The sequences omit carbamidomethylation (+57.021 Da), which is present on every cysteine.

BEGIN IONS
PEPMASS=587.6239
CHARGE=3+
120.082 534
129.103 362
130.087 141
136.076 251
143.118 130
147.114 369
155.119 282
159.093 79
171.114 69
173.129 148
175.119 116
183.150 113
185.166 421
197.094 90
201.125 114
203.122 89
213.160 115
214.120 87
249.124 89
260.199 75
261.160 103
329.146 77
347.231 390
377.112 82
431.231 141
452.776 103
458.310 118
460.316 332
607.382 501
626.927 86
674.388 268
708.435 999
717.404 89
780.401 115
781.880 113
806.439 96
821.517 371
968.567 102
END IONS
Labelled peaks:
147.114,y1 +K
260.199,y2 +I
347.231,y3 +S
460.316,y4 +L
607.382,y5 +F
708.435,y6 +T
821.517,y7 +I
214.120,b2 +VN
329.146,b3 +D
129.103,y1-H2O
130.087,y1-NH3
197.094,b2-NH3
173.129,int LS-CO
201.125,int LS
249.124,int TF
261.160,int FL
377.112,int NDM[+15.9949]
120.082,immonium F
Possible sequences:
* VNDM[+15.9949]TSEM[+15.9949]ITFLSIK [0.99]
Formula: C75H125N17O27S2
Monoisotopic mass: 1759.8372 Da
Error: +7.2 ppm
Intensity explained: 63%
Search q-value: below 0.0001
Observed mass: 1759.850 Da
Order taken from the database: V1-N2, M4-M8

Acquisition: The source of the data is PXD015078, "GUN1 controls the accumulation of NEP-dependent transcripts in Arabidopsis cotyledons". Sample species: Arabidopsis thaliana. Peptides were produced with trypsin as the protease. Instrument of acquisition: Q Exactive.